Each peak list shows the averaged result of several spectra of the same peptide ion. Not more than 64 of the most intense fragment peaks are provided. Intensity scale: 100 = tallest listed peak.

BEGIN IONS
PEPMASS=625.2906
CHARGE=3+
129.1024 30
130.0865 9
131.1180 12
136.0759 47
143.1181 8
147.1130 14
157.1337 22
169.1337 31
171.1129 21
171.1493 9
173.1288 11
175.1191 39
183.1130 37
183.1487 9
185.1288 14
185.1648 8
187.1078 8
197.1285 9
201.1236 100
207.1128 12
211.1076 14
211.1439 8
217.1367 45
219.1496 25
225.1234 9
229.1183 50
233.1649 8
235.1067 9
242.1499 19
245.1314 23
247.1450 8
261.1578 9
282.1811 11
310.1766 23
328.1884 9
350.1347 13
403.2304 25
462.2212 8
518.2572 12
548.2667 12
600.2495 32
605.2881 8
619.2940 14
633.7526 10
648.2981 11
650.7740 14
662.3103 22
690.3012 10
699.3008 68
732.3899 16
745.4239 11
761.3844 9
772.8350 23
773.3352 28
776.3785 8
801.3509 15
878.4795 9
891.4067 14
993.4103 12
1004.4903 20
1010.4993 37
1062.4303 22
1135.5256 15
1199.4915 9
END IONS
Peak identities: y1 175.1191 | y3 403.2304 | y4 518.2572 | y5 605.2881 | y6 662.3103 | b2 229.1183 | b3 328.1884 | b2-H2O 211.1076 | b3-H2O 310.1766 | a2 201.1236
Interpretation: EVVFPTHCPVCGSDVER
Confidence in the match: secure, 99%
Close rivals: none found
PTMs: none; Intensity explained: 25%; Cleavages seen: 7 of 16; Order not fixed by the main ion series: E1-V2, F4-C11, V15-E16

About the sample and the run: Organism(s): Escherichia coli. These are HCD spectra.